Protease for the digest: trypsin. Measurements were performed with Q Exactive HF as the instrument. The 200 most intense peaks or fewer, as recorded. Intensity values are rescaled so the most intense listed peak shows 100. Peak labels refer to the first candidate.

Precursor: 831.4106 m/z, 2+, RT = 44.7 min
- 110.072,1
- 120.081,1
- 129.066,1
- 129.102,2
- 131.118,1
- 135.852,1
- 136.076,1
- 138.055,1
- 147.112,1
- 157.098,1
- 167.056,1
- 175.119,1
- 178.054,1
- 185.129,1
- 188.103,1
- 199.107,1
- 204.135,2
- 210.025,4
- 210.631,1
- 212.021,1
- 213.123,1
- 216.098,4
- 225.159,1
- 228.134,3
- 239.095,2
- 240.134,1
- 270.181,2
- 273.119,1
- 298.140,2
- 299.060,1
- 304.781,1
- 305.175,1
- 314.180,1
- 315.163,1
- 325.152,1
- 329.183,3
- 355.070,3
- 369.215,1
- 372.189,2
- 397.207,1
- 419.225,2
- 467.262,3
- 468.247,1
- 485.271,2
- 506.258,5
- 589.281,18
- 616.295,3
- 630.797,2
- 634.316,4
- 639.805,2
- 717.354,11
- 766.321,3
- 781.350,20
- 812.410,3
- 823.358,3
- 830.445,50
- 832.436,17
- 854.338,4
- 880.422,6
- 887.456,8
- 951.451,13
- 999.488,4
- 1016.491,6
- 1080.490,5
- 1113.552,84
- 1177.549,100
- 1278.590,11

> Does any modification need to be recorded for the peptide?
Yes, report oxidation on M10.

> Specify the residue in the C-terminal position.
K, lysine.

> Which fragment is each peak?
y1 +K at 147.112, y2 +G at 204.135, y4 +SQ at 419.225, y5 +S at 506.258, y6 +Q at 634.316, y7 +M(ox) at 781.350, y8 +V at 880.422, y9 +A at 951.451, y10 +E at 1080.490, y11 +P at 1177.549, y11++ at 589.281, y12 +T at 1278.590, y12++ at 639.805, b2 +GV at 157.098, b3 +I at 270.181, b5 +NT at 485.271, y3-H2O at 314.180, y3-NH3 at 315.163, y7-CH4SO at 717.354, y9-CH4SO at 887.456, y11-CH4SO at 1113.552, y12-H2O++ at 630.797, b5-H2O at 467.262, b5-NH3 at 468.247, a2 at 129.102, NT-CO internal at 188.103, TP internal at 199.107, NT internal at 216.098, IN internal at 228.134, SQG internal at 273.119, PEA internal at 298.140, INT internal at 329.183, PEAV internal at 397.207

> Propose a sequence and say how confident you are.
GVINTPEAVM(ox)QSSQGK - secure, 99%